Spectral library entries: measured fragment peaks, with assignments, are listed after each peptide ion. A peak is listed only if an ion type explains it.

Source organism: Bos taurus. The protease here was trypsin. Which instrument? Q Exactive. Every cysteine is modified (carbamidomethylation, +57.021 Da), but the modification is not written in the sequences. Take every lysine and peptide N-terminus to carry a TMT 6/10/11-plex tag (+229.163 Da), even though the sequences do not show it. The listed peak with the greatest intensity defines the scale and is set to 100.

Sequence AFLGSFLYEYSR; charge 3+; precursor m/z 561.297
102.055 2 E immonium
112.087 4 R-NH3 immonium
120.081 100 F immonium
136.076 49 Y immonium
158.092 8 y(1)-NH3
175.119 14 y(1)
223.107 2 internal YS-CO
230.170 19 intact tag
233.165 3 internal FL-CO
245.124 9 y(2)-NH3
249.159 6 internal LY-CO
251.102 2 internal YS
261.160 1 internal FL
262.150 5 y(2)
265.118 11 internal YE-CO
273.212 4 a(1)
277.154 2 internal LY
293.113 11 internal YE
301.207 15 b(1)
407.203 1 y(3)-H2O
408.187 6 y(3)-NH3
420.281 5 a(2)
425.214 19 y(3)
448.275 23 b(2)
533.369 3 a(3)
536.246 3 y(4)-H2O
554.257 20 y(4)
618.381 20 b(4)
677.418 10 a(5)
687.403 17 b(5)-H2O
699.310 1 y(5)-H2O
700.297 1 y(5)-NH3
705.413 29 b(5)
717.319 37 y(5)
824.487 9 a(6)
830.404 11 y(6)
834.471 6 b(6)-H2O
852.481 14 b(6)
965.573 3 b(7)
977.468 2 y(7)
Confidence: very high, 99%